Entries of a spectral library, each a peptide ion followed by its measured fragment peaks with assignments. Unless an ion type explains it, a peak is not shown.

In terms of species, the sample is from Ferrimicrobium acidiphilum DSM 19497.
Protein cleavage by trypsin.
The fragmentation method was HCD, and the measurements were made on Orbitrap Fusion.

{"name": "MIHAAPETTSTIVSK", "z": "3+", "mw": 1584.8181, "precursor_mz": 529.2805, "masses": [213.161, 217.138, 227.103, 234.145, 280.140, 311.163, 333.214, 375.686, 382.191, 417.204, 426.208, 446.300, 453.228, 467.728, 476.731, 496.273, 522.786, 523.281, 523.612, 524.267, 547.346, 634.380, 662.356, 662.855, 735.427, 750.363, 833.402, 836.475, 851.407], "heights": [695, 1512, 1163, 2174, 791, 2312, 2512, 1556, 2186, 878, 1000, 1729, 2327, 1676, 754, 897, 1515, 2866, 3081, 7974, 4065, 10000, 753, 820, 6157, 5068, 2065, 4224, 1166], "assignment": ["internal-IV", "a2+", "internal-PE", "y2+", "internal-HAA", "b6++", "y3+", "b7++", "b3+", "b8-H2O++", "b8++", "y4+", "b4+", "b9-H2O++", "b9++", "a5+", "y10-H2O++", "precursor-H2O+++", "precursor-NH3+++", "b5+", "y5+", "y6+", "y13-H2O++", "y13-H2O++ isotope", "y7+", "b7+", "b8-H2O+", "y8+", "b8+"]}
Reliability: firm